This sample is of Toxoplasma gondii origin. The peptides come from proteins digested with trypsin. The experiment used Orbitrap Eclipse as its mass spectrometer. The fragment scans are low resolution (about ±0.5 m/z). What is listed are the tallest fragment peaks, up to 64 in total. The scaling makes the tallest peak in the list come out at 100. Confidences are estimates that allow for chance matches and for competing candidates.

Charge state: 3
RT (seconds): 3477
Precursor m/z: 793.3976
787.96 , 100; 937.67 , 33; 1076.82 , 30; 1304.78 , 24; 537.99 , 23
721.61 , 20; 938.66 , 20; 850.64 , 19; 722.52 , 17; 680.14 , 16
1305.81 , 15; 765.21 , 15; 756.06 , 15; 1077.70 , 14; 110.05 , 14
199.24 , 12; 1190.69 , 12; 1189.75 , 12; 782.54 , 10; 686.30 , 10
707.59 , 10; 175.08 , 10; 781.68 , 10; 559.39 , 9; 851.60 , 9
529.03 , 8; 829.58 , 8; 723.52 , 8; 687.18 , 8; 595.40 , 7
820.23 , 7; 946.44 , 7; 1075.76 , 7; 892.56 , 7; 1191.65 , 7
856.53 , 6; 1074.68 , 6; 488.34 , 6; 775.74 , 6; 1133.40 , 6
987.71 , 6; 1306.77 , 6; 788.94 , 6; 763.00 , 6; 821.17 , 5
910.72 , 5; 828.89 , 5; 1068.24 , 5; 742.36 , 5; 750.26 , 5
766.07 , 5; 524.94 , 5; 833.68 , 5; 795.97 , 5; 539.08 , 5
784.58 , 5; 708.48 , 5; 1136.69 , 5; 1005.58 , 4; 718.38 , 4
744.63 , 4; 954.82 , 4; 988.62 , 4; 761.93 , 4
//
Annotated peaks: 488.34 y4, 559.39 y5 +A, 722.52 y6 +Y, 850.64 y7 +Q, 937.67 y8 +S, 1074.68 y9 +H, 537.99 y9²⁺, 761.93 y13²⁺, 954.82 y16²⁺ +NRD, 680.14 y17³⁺ +E, 1076.82 y18²⁺ +D, 1133.40 y19²⁺ +L, 856.53 b7, 1304.78 b11, 721.61 b12²⁺ +H, 765.21 b13²⁺ +S, 910.72 b15²⁺ +QY, 833.68 y7-NH3, 987.71 b17-H2O²⁺, 199.24 a2, 756.06 b13-H2O²⁺ or y19³⁺, 1189.75 y10 or b10, 851.60 y7 iso1, 938.66 y8 iso1, 1305.81 b11 iso1
Best hit: LLDENRDGYIDHSQYATLVR
ID confidence: very strong
Modified residues: none | Theoretical neutral mass: 2377.1662 Da | Precursor mass error: +2.0 ppm | Explained intensity: 48% | Bonds covered: 11 of 19 | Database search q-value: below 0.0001 | Source protein: Myosin regulatory light chain, putative (TGME49_315780, A0A125YT29) | Protein positions: 24-43 | Order not fixed by the main ion series: N5-D7, G8-D11, T17-R20